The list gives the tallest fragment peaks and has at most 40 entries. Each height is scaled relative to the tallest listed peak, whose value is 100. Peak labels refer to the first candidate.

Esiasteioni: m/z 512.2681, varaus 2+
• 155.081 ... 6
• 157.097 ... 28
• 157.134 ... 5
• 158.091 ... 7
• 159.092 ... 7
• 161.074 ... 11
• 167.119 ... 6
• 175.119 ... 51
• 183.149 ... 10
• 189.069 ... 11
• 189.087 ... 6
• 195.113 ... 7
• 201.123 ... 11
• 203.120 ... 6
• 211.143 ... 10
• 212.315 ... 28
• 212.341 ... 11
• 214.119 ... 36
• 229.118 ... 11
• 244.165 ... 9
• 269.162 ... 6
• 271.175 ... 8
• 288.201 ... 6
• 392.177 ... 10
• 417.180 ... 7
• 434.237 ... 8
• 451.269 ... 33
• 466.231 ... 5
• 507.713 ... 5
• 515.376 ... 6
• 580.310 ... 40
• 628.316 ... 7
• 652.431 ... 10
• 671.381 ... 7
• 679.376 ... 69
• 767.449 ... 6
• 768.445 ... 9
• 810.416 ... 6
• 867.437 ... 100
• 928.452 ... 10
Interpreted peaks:
- b2, 157.097
- y1-NH3, 158.091
- int(GM-CO), 161.074
- y1, 175.119
- int(GM), 189.069
- int(VE-CO), 201.123
- b3, 214.119
- int(VE), 229.118
- y2-NH3, 271.175
- y2, 288.201
- int(GMVE), 417.180
- y3-NH3, 434.237
- y3, 451.269
- y4, 580.310
- y5, 679.376
- y6, 810.416
- y7, 867.437
Possible identities:
1) GVGMVEYLR - 99%
Mods: none; Theoretical neutral mass: 1022.5219 Da; Mass error: -0.2 ppm; Cleavages seen: 7 of 8; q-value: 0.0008; From protein: Serine/arginine-rich splicing factor 9 (SRSF9, Q13242); Location: 146-154; Organism: Homo sapiens; Measured neutral mass: 1022.522 Da; Specificity: one end was not made by the enzyme; Residues whose order the peaks leave open: G1-V2

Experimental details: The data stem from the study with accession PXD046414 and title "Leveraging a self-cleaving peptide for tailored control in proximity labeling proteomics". The sample comes from Homo sapiens. Sample conditions: material: cells; extract: streptavidin pull-down of biotinylated proteins. Proteins were digested with trypsin. The peptides were measured on Q Exactive HF. These are deconvoluted peaks, so an ion of higher charge, the precursor included, can appear at its 1+ m/z.